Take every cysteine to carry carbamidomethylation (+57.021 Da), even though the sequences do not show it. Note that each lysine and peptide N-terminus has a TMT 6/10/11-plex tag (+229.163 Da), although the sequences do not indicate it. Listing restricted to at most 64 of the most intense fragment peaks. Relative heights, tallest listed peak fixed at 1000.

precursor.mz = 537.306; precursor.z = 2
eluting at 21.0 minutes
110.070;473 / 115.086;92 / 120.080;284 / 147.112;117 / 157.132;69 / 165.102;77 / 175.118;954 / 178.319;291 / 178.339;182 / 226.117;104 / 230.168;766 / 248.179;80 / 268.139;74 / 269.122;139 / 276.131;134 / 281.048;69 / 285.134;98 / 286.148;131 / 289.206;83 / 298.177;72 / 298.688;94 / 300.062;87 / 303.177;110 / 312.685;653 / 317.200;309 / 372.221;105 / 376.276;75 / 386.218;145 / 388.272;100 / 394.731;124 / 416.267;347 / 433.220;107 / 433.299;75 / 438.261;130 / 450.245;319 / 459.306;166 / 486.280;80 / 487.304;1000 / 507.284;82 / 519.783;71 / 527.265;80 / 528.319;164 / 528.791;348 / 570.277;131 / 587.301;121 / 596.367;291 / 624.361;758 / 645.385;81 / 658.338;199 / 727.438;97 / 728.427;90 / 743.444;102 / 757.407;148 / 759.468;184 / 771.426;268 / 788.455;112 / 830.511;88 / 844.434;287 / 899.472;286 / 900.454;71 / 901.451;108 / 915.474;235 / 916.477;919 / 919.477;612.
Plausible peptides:
1. SVAHFQR (confidence 0.99)
Protein's organism: Homo sapiens
Neutral mass: 1072.597 Da
Order not fixed by the main ion series: none
Assigned peaks: imm. H at 110.07 | imm. F at 120.08 | y1+ at 175.12 | cleaved tag at 230.17 | internal-FQ at 276.13 | internal-HF at 285.13 | y2-NH3+ at 286.15 | a1+ at 289.21 | y2+ at 303.18 | b4++ at 312.69 | b1+ at 317.20 | b5++ at 386.22 | a2+ at 388.27 | b2+ at 416.27 | y3-NH3+ at 433.22 | y3+ at 450.25 | a3+ at 459.31 | b3+ at 487.30 | precursor-NH3++ at 528.79 | y4-NH3+ at 570.28 | y4+ at 587.30 | a4+ at 596.37 | b4+ at 624.36 | y5+ at 658.34 | y6+ at 757.41 | b5+ at 771.43

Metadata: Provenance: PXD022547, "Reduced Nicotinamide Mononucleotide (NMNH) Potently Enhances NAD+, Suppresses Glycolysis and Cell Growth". The sample material stems from Homo sapiens. Digest: trypsin. Acquisition: HCD on Orbitrap Fusion Lumos.